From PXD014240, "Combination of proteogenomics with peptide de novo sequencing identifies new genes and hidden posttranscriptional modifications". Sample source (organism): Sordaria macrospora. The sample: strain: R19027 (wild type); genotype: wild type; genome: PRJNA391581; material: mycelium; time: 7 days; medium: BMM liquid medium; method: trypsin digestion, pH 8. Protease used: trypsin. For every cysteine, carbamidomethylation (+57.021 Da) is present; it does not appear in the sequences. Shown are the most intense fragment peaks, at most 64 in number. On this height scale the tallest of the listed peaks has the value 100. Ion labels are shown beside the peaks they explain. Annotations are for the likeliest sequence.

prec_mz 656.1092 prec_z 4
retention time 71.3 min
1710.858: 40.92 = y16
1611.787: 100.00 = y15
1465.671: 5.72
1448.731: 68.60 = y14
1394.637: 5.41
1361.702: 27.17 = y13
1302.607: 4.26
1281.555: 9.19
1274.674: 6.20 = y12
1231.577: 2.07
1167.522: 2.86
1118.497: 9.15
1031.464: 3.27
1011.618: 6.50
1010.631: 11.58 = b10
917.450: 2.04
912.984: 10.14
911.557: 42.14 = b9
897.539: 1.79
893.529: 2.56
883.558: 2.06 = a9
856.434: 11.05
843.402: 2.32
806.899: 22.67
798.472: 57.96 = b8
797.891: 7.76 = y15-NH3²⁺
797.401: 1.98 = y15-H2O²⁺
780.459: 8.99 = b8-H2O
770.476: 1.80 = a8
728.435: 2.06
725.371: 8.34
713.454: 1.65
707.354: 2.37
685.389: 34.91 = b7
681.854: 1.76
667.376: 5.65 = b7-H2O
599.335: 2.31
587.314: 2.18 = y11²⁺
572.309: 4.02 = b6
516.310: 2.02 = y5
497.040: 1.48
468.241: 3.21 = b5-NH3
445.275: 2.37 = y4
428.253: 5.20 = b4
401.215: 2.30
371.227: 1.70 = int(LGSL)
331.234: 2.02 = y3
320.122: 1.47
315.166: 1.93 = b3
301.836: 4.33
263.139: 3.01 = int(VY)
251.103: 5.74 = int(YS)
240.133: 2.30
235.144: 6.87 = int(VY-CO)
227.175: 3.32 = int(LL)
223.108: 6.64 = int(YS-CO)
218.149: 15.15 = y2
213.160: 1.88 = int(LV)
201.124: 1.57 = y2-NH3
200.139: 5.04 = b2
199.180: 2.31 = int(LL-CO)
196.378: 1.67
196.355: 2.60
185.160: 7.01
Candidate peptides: {"AKDLGSLLLVYSSTSDREGLANLAK": "99%"}
Modified residues: none; Formula: C114H193N31O39; Cleavages seen: 16 of 24; Organism: Sordaria macrospora; Neutral mass: 2620.408 Da